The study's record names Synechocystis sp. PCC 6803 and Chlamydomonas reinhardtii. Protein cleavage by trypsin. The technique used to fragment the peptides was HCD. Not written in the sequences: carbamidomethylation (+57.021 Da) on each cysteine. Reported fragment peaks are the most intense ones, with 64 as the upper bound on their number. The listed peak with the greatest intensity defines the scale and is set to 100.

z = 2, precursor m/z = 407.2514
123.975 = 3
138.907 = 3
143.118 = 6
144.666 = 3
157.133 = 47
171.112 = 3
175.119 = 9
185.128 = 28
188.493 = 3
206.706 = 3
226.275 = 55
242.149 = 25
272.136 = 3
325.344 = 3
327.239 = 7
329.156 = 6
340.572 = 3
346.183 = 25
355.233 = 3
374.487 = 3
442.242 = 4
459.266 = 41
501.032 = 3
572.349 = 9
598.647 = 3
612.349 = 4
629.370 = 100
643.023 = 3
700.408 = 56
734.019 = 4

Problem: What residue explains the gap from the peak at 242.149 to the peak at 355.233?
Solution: Taking the difference yields 113.084, in agreement with leucine or isoleucine (L/I), residue mass 113.084.

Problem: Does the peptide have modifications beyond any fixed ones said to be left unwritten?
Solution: Modifications to report: none.

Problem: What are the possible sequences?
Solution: LAGLIGNR
Match confidence: 99%

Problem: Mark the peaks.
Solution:
int(GL-CO)	143.118
a2	157.133
int(GL)	171.112
y1	175.119
b2	185.128
b3	242.149
y2-NH3	272.136
a4	327.239
y3-NH3	329.156
y3	346.183
b4	355.233
y4-NH3	442.242
y4	459.266
y5	572.349
y6-NH3	612.349
y6	629.370
y7	700.408

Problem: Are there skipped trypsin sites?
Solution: Count: 0.

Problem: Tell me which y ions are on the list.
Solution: y1, y3, y4, y5, y6 and y7.

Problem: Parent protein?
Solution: Light-independent protochlorophyllide reductase iron-sulfur ATP-binding protein (chlL, Q00469, Chlamydomonas reinhardtii), residues 174 to 181 (other genes whose proteins hold it: 1).

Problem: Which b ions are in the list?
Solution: b2, b3 and b4.